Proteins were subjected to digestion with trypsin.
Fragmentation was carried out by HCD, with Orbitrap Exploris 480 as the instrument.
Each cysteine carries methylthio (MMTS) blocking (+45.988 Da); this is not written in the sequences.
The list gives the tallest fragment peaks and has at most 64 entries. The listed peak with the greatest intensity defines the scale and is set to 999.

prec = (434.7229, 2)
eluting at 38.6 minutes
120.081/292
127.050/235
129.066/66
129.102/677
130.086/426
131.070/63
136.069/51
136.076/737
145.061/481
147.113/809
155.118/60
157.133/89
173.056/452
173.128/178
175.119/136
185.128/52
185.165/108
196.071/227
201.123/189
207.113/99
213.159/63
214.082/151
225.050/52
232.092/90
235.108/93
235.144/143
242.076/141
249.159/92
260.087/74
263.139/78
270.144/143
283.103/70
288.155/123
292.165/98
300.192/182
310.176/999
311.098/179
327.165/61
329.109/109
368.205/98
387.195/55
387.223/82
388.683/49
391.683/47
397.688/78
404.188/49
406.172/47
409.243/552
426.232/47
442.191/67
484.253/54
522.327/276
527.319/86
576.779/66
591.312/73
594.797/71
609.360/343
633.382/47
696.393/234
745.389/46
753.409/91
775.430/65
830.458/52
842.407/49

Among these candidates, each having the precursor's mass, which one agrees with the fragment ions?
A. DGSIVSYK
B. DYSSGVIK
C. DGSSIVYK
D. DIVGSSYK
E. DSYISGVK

C; DGSSIVYK. b and y ions matched to peaks: 7 for A, 2 for B, 9 for C, 3 for D and 2 for E.

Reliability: 0.99
Ion assignments: 147.113 -> y1, 310.176 -> y2, 409.243 -> y3, 522.327 -> y4, 609.360 -> y5, 696.393 -> y6, 753.409 -> y7, 173.056 -> b2, 260.087 -> b3, 129.102 -> y1-H2O, 130.086 -> y1-NH3, 292.165 -> y2-H2O, 368.205 -> y7-H2O++, 242.076 -> b3-H2O, 329.109 -> b4-H2O, 442.191 -> b5-H2O, 145.061 -> a2, 232.092 -> a3, 173.128 -> internal SI-CO, 185.165 -> internal IV-CO, 201.123 -> internal SI, 213.159 -> internal IV, 235.144 -> internal VY-CO, 263.139 -> internal VY, 270.144 -> internal SSI-H2O, 288.155 -> internal SSI, 300.192 -> internal SIV, 387.223 -> internal SSIV, 136.076 -> immonium Y